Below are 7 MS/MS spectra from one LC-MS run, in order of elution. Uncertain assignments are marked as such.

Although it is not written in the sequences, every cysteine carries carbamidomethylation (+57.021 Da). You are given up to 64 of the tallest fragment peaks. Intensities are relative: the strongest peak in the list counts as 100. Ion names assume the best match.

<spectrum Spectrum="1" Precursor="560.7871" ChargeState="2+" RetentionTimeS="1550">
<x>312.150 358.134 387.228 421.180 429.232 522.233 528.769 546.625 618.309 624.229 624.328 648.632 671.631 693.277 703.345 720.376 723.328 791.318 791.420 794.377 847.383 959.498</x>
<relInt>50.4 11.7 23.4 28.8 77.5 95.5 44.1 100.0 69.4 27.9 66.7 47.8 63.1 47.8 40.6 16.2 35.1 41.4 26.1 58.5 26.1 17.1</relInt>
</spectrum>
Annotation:
ion	m/z
b3-H2O+	312.150
y3+	421.180
y4+	522.233
y6-NH3+	703.345
y6+	720.376
y7+	791.420
Plausible peptides: {"ESIAVVTCNK": "strong"}
Monoisotopic mass: 1119.5594 Da; Backbone bonds with an ion: 4 of 9; Precursor neutral mass: 1119.560 Da

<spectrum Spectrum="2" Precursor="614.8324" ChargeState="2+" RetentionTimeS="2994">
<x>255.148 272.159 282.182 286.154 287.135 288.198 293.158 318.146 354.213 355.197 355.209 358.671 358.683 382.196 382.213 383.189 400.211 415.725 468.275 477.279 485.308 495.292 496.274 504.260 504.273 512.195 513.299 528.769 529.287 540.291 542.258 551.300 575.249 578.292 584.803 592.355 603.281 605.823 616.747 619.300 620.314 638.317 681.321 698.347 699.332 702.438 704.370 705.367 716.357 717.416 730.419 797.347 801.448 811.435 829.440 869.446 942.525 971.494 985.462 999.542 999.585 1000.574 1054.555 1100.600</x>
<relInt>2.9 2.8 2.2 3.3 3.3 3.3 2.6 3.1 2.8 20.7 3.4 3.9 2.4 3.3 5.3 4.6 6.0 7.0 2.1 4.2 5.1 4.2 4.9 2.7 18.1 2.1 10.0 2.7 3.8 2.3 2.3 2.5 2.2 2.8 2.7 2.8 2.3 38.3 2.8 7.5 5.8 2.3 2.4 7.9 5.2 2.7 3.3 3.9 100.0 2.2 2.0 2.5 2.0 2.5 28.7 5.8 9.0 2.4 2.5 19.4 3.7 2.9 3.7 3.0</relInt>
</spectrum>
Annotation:
ion	m/z
ASI internal	272.159
b4+	287.135
y6++	358.683
b5-H2O+	382.213
a6+	485.308
b6-H2O+	495.292
b6+	513.299
prec-H2O++	605.823
y6-H2O+	698.347
y6-NH3+	699.332
y6+	716.357
y7-H2O+	811.435
y7+	829.440
y8+	942.525
y10+	1100.600
Plausible peptides: {"AGASIISTYFAK": "strong"}
Monoisotopic mass: 1227.6499 Da; Backbone bonds with an ion: 4 of 11; Species: Flavobacterium johnsoniae; Precursor neutral mass: 1227.650 Da

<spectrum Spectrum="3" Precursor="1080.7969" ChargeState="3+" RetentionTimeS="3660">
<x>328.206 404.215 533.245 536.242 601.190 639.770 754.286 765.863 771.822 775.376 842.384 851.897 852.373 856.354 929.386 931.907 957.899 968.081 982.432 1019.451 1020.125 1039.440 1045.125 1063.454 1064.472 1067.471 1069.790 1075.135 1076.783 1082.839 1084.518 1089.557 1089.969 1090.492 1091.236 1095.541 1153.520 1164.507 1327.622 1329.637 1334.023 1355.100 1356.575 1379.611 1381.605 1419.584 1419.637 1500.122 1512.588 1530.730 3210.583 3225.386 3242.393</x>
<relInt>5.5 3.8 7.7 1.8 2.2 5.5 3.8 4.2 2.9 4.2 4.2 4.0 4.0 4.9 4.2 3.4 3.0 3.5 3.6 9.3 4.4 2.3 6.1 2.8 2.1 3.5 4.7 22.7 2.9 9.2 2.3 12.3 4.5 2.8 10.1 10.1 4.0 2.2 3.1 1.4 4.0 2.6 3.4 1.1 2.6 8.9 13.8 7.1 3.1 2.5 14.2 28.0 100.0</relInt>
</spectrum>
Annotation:
ion	m/z
y4+	533.245
y11++	639.770
b13++	765.863
y6+	775.376
b15-H2O++	842.384
y16++	929.386
y17++	957.899
y9+	1063.454
b9-NH3+	1067.471
prec-NH3+++	1075.135
b9+	1084.518
b21++	1153.520
y10+	1164.507
y12+	1379.611
b13+	1530.730
Plausible peptides: {"VLNM[Oxidation]VHQMDLEGFGNCTNTGACEIECPK": "weak", "VLNMVHQM[Oxidation]DLEGFGNCTNTGACEIECPK": "very weak"}
The peaks do not settle the modification site.
Species: Flavobacterium johnsoniae; Precursor neutral mass: 3239.369 Da

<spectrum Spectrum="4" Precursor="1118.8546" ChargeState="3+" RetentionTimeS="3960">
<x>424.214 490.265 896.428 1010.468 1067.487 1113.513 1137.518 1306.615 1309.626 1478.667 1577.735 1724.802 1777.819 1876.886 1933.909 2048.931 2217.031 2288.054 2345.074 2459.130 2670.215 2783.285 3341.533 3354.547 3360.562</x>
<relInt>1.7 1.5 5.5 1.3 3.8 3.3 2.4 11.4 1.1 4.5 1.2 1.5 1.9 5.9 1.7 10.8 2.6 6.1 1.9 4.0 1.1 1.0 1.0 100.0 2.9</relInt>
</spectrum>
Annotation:
ion	m/z
y4+	424.214
b4+	490.265
y8+	896.428
y9+	1010.468
y10+	1067.487
y13+	1306.615
y15+	1478.667
y16+	1577.735
y17+	1724.802
b14+	1777.819
b15+	1876.886
b16+	1933.909
b17+	2048.931
b19+	2217.031
b20+	2288.054
b21+	2345.074
b22+	2459.130
b24+	2670.215
prec+	3354.547
Plausible peptides: {"LNYVNQNYKDYSQFVGDPAAGNPNNFYGGK": "strong"}
Monoisotopic mass: 3353.5378 Da; Backbone bonds with an ion: 12 of 29; Species: Flavobacterium johnsoniae; Precursor neutral mass: 3353.542 Da

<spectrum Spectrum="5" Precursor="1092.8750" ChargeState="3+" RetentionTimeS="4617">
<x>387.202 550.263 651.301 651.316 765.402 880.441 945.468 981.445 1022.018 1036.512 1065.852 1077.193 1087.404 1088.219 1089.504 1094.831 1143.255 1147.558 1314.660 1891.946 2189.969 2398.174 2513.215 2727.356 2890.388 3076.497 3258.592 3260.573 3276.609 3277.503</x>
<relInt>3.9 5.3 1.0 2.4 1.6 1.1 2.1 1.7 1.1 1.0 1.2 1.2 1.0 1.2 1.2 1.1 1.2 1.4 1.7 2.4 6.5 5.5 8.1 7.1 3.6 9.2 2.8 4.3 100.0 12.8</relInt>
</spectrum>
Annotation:
ion	m/z
b3+	387.202
b4+	550.263
b5+	651.316
y18+	1891.946
y22+	2398.174
y23+	2513.215
y25+	2727.356
y26+	2890.388
y27+	3076.497
prec+	3276.609
Plausible peptides: {"LSWYTIDPVFYSSKPSGISNDDLSLNTTR": "strong"}
Monoisotopic mass: 3275.5986 Da; Backbone bonds with an ion: 7 of 28; Precursor neutral mass: 3275.603 Da

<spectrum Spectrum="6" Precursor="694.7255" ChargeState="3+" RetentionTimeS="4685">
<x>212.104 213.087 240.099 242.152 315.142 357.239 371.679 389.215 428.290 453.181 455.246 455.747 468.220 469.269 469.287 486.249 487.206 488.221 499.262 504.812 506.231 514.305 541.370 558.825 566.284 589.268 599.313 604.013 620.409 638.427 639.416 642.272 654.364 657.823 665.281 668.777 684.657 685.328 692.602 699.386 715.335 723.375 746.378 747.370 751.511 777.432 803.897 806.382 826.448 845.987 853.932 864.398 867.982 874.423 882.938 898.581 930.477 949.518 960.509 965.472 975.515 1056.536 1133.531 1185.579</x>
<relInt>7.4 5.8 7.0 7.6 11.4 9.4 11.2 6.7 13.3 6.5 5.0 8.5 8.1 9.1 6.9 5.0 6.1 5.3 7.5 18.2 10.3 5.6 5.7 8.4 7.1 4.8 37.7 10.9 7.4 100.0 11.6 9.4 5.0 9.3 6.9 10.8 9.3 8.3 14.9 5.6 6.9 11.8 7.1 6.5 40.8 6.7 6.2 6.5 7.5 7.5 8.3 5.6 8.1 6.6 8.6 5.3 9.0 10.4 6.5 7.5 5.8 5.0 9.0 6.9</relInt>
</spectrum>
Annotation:
ion	m/z
b3-NH3+	240.099
y4+	428.290
b5-H2O+	468.220
y5+	541.370
b6+	599.313
y6+	638.427
y7+	751.511
b8+	826.448
y8+	898.581
b10+	1056.536
Plausible peptides: {"NAATQIVQTEQFLPLAPLK": "weak", "NAATQIVQTEQFLPLAPIK": "weak"}
The sequence fits with Ile and with Leu.
Precursor neutral mass: 2081.155 Da

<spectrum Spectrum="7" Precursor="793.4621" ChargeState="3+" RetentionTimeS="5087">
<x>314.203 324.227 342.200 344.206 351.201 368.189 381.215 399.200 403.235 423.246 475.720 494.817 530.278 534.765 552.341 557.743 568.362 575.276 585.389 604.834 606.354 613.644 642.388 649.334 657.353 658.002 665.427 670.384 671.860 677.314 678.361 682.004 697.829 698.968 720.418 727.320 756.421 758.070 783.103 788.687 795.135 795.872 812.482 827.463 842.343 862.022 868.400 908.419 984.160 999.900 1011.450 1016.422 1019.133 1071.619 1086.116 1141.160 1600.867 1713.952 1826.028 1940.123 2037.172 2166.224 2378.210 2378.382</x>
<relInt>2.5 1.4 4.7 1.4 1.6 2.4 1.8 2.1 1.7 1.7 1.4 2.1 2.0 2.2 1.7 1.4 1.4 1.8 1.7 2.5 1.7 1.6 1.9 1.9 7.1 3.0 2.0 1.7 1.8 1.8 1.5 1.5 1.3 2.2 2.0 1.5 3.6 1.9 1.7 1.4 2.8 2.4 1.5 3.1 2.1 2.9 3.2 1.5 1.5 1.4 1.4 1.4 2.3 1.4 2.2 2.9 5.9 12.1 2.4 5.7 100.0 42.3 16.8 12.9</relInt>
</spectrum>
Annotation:
ion	m/z
a3+	314.203
PLI internal	324.227
b3+	342.200
b5+	552.341
y6+	657.353
b6+	665.427
y7+	756.421
y8+	827.463
y14+	1600.867
y15+	1713.952
y17+	1940.123
y18+	2037.172
y19+	2166.224
prec+	2378.382
Plausible peptides: {"VLEPLIIFIRDEIAVPNIGEK": "strong"}
Monoisotopic mass: 2377.3621 Da; Backbone bonds with an ion: 9 of 20; Species: Flavobacterium johnsoniae; Precursor neutral mass: 2377.364 Da

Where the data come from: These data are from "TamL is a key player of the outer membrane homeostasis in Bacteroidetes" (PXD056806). Species: Flavobacterium johnsoniae. Experimental condition: medium: CYE medium. Proteins were cut into peptides with trypsin. Source instrument: timsTOF Pro.